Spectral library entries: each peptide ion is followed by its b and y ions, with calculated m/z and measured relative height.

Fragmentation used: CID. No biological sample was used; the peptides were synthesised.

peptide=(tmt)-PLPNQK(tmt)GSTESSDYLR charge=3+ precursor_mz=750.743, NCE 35
288.203	1	y2
440.307	23	b2
451.266	63	y3
566.293	2	y4
568.863	27	b6 2+
597.374	8	b7 2+
640.890	5	b8 2+
651.403	6	b4
653.325	2	y5
691.414	15	b9 2+
736.383	24	y11 2+
740.357	14	y6
755.935	7	b10 2+
779.461	4	b5
799.451	5	b11 2+
800.412	6	y12 2+
842.967	9	b12 2+
857.434	2	y13 2+
869.400	3	y7
900.481	100	b13 2+
905.960	74	y14 2+
962.502	8	y15 2+
970.448	22	y8
982.012	34	b14 2+
1038.554	35	b15 2+
1057.480	2	y9
1114.501	11	y10

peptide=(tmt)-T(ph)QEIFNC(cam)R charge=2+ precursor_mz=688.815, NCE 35
335.150	10	y2
411.184	39	b1
449.193	17	y3
483.727	1	y7 2+
539.243	5	b2
596.261	59	y4
668.285	48	b3
709.345	57	y5
781.369	46	b4
838.388	30	y6
928.438	19	b5
966.446	100	y7
1042.481	14	b6
1202.511	4	b7

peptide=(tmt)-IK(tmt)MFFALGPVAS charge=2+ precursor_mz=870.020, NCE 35
373.208	3	y4
430.230	3	y5
543.314	3	y6
598.867	22	b6 2+
614.351	1	y7
655.409	37	b7 2+
683.920	55	b8 2+
700.512	2	b2
732.446	8	b9 2+
761.419	1	y8
781.980	100	b10 2+
817.499	100	b11 2+
831.553	1	b3
978.621	3	b4
1125.689	8	b5
1196.727	17	b6
1309.811	19	b7
1366.832	16	b8
1396.786	1	y11

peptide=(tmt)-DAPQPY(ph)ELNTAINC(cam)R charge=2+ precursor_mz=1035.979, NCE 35
335.150	3	y2
345.197	51	b1
416.234	42	b2
449.193	13	y3
513.287	7	b3
545.769	5	y9 2+
562.277	12	y4
633.314	15	y5
641.346	87	b4
667.284	2	y10 2+
715.810	4	y11 2+
734.361	16	y6
738.398	7	b5
779.840	6	y12 2+
828.366	13	y13 2+
848.404	14	y7
863.885	14	y14 2+
961.488	30	y8
981.428	33	b6
1090.531	11	y9
1110.471	16	b7
1223.555	10	b8
1333.561	10	y10
1337.598	10	b9
1430.613	100	y11
1438.645	3	b10
1509.682	5	b11
1558.672	4	y12
1622.766	11	b12
1655.725	51	y13
1726.762	34	y14
1736.809	6	b13
1896.840	7	b14

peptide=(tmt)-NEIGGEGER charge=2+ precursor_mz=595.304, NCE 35
175.119	15	y1
245.616	1	y4 2+
274.127	1	y5 2+
304.162	2	y2
344.213	14	b1
359.180	2	y7 2+
361.183	28	y3
423.701	1	y8 2+
473.256	48	b2
490.226	3	y4
547.247	11	y5
586.340	100	b3
604.269	16	y6
643.361	9	b4
700.383	14	b5
717.353	33	y7
829.425	41	b6
846.395	10	y8
886.447	17	b7
1015.489	43	b8

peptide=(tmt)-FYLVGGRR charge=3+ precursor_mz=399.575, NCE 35
175.119	46	y1
194.624	4	y3 2+
223.135	20	y4 2+
272.669	35	y5 2+
329.211	9	y6 2+
331.220	1	y2
377.239	22	b1
388.242	16	y3
410.743	13	y7 2+
445.263	92	y4
511.803	53	b7 2+
540.302	80	b2
544.331	21	y5
653.386	100	b3
657.415	4	y6
752.454	8	b4
809.476	2	b5
866.497	2	b6

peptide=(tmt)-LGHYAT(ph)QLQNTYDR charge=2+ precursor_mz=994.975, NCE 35
343.254	14	b1
400.276	8	b2
453.209	6	y3
537.335	28	b3
554.257	8	y4
609.761	2	y9 2+
661.329	1	b9 2+
668.300	22	y5
700.398	43	b4
718.350	5	b10 2+
768.874	1	b11 2+
771.435	36	b5
795.341	2	y12 2+
796.358	26	y6
823.852	6	y13 2+
850.406	2	b12 2+
907.919	8	b13 2+
909.442	40	y7
952.449	12	b6
1037.501	100	y8
1080.508	7	b7
1193.592	15	b8
1218.515	7	y9
1289.552	26	y10
1321.650	16	b9
1435.693	9	b10
1452.615	7	y11
1536.741	2	b11
1589.674	7	y12
1646.696	10	y13
1699.804	3	b12
1814.831	31	b13

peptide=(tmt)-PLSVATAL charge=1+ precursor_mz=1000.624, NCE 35
440.307	18	b2
527.339	38	b3
626.407	52	b4
697.445	84	b5
798.492	93	b6
869.529	100	b7

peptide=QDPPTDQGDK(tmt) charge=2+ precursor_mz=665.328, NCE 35
376.276	3	y1
491.303	1	y2
495.259	1	y7 2+
539.246	2	b5
543.785	100	y8 2+
548.324	6	y3
601.299	2	y9 2+
676.383	4	y4
791.410	3	y5
989.510	1	y7
1086.563	2	y8

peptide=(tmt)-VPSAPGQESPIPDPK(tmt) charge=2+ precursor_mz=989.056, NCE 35
329.239	5	b1
376.276	6	y1
473.328	100	y2
513.323	2	b3
556.313	2	y8 2+
584.361	7	b4
685.408	14	y4
697.380	3	y11 2+
824.941	22	y14 2+
866.493	2	b7
895.545	5	y6
995.536	4	b8
1082.568	5	b9
1111.620	1	y8
1292.705	16	b11
1393.752	8	y11
1504.785	88	b13
1648.874	12	y14

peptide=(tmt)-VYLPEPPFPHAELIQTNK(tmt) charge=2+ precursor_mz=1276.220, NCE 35
376.276	3	y1
490.319	4	y2
492.302	42	b2
591.366	8	y3
605.386	64	b3
690.396	2	y10 2+
702.439	9	b4
703.887	2	b10 2+
719.425	13	y4
739.406	1	b11 2+
763.930	2	y11 2+
803.927	15	b12 2+
812.456	1	y12 2+
831.481	74	b5
832.509	27	y5
860.983	77	y13 2+
917.011	3	b14 2+
928.534	3	b6
945.593	10	y6
974.031	21	y15 2+
981.040	2	b15 2+
1030.573	11	y16 2+
1074.636	10	y7
1112.104	11	y17 2+
1145.673	16	y8
1172.655	20	b8
1282.732	3	y9
1379.784	41	y10
1406.767	5	b10
1477.804	3	b11
1526.853	5	y11
1606.847	7	b12
1623.906	8	y12
1719.931	10	b13
1720.958	100	y13
1833.015	8	b14
1850.001	2	y14
1947.054	52	y15
1961.073	4	b15